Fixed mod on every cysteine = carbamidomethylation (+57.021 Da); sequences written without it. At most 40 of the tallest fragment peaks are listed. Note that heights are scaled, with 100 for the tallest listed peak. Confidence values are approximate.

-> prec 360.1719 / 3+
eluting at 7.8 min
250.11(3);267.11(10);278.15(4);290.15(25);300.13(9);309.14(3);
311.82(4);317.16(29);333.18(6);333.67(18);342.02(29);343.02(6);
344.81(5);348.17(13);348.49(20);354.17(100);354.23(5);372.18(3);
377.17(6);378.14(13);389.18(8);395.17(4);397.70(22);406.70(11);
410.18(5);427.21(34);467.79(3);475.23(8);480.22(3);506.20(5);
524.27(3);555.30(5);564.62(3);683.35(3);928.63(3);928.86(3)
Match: EHEQKHDR
Confidence: firm, 99%
Other candidates: none found
Modified residues: none
Formula: C43H67N17O16
Precursor mass error: -1.2 ppm
Intensity explained: 68%
Marked peaks: [(267.11, "b2"), (278.15, "y4^2"), (290.15, "y2"), (317.16, "y7^3"), (333.18, "y5-H2O^2"), (333.67, "y5-NH3^2"), (354.17, "precursor-H2O^3"), (378.14, "b3-H2O"), (397.70, "y6-H2O^2"), (406.70, "y6^2"), (410.18, "y3-NH3"), (427.21, "y3"), (475.23, "y7^2"), (506.20, "b4-H2O"), (555.30, "y4")]

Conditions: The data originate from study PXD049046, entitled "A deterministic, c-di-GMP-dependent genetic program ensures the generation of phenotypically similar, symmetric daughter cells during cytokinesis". The sample was obtained from Myxococcus xanthus. The sample: material: cells; treatment: biotin 100 µM and cephalexin 35 µg/ml; time: 4 h; medium: 1% CTT liquid medium; extract: streptavidin enrichment of biotinylated proteins, on-bead tryptic digest. The protease used was trypsin. These are HCD spectra acquired on Orbitrap Exploris 480.